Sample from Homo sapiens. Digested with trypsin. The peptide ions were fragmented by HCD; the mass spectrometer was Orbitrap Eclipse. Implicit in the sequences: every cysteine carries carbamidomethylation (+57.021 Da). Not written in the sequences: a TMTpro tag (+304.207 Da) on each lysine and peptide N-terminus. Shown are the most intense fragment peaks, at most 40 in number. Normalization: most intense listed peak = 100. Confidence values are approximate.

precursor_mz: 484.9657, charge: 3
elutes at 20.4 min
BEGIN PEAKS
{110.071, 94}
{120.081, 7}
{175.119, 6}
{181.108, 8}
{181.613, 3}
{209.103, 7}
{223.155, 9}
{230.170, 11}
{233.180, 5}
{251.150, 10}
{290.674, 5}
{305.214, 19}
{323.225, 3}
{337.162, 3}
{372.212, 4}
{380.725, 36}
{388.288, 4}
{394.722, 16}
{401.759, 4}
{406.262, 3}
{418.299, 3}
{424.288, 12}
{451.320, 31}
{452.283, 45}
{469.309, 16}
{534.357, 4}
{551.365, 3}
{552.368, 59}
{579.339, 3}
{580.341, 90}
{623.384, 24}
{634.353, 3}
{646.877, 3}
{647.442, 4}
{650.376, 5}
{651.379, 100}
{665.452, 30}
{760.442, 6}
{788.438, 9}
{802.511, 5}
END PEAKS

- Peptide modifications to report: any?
  None to report.

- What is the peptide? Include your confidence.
  FQAHLTK
Certainty: 99%

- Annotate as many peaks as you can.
  - imm(H), 110.071
- imm(F), 120.081
- internal AH-28, 181.108
- internal AH, 209.103
- internal HL-28, 223.155
- internal HL, 251.150
- tag ion, 305.214
- internal QAH, 337.162
- b4^2+, 394.722
- y4^2+, 401.759
- a1, 424.288
- y1, 451.320
- b1, 452.283
- y2-18, 534.357
- y2, 552.368
- b2, 580.341
- a3, 623.384
- b3-17, 634.353
- y3-18, 647.442
- b3, 651.379
- y3, 665.452
- a4, 760.442
- b4, 788.438
- y4, 802.511

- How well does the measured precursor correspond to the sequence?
  The m/z calculates to 484.9655, so the error is +0.5 ppm.